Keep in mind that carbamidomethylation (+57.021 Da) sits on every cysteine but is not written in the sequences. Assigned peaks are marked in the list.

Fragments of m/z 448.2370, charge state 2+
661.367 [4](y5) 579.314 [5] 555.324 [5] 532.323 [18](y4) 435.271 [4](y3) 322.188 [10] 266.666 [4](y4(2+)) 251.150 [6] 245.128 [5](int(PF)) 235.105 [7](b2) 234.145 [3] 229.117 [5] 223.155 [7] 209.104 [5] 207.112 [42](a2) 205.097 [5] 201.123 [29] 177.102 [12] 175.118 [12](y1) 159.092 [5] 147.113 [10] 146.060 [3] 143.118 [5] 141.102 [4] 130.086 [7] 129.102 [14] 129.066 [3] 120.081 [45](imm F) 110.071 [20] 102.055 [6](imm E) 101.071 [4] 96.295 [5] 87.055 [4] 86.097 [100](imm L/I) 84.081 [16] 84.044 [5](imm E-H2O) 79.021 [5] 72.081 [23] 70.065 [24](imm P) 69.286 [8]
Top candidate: SFEPFIR (0.98)
Mods: none
Molecular formula: C43H62N10O11
Precursor error: -0.6 ppm
Share of listed intensity explained: 55%
From protein: Putative anti-FlhC(2)FlhD(4) factor YdiV (ydiV, P76204)
Species: Escherichia coli
Precursor neutral mass: 894.459 Da

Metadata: organism=Escherichia coli. For digestion, trypsin was used. The peptide ions were fragmented by HCD; the mass spectrometer was Q Exactive.